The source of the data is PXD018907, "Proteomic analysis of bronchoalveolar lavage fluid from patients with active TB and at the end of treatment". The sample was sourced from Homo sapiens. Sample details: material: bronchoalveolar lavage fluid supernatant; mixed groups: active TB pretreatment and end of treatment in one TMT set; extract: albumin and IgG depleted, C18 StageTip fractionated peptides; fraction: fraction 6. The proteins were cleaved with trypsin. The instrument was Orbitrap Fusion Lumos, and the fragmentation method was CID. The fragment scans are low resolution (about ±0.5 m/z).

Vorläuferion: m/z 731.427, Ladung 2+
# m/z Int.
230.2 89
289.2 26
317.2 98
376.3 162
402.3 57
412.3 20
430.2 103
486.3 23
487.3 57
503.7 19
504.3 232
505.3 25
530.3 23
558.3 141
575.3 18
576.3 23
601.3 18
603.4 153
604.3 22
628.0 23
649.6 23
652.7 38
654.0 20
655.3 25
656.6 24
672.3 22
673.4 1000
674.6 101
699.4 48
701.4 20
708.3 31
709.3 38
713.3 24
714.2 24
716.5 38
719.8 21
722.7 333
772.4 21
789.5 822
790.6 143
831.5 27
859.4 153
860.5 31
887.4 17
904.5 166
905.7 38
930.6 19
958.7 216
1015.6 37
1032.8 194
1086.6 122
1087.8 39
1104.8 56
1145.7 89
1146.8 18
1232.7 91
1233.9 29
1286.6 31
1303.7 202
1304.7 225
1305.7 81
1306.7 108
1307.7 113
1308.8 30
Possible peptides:
- [TMT6plex]-SIQDWVQK[TMT6plex], probability 0.99
Mods: a TMT 6/10/11-plex tag on the N-terminus and a TMT 6/10/11-plex tag on K8 | Theoretical neutral mass: 1460.8393 Da | Protein: Haptoglobin (HP, P00738) | Position in protein: 394-401 | Species: Homo sapiens | Peptide ends: one end was not made by the enzyme | Residues the ladder does not order: none
Assignments: a1 289.2 | b1 317.2 | y1 376.3 | a2 402.3 | b2-H2O 412.3 | b2 430.2 | y2-H2O 486.3 | y2-NH3 487.3 | y2 504.3 | y2 M+1 505.3 | a3 530.3 | b3 558.3 | y3 603.4 | y3 M+1 604.3 | b4-H2O 655.3 | b4 673.4 | prec-H2O++ 722.7 | y4-NH3 772.4 | y4 789.5 | y4 M+1 790.6 | a5 831.5 | b5 859.4 | b5 M+1 860.5 | y5-NH3 887.4 | y5 904.5 | y5 M+1 905.7 | b6 958.7 | y6-NH3 1015.6 | b7 1086.6 | b7 M+1 1087.8 | y7 1145.7 | y7 M+1 1146.8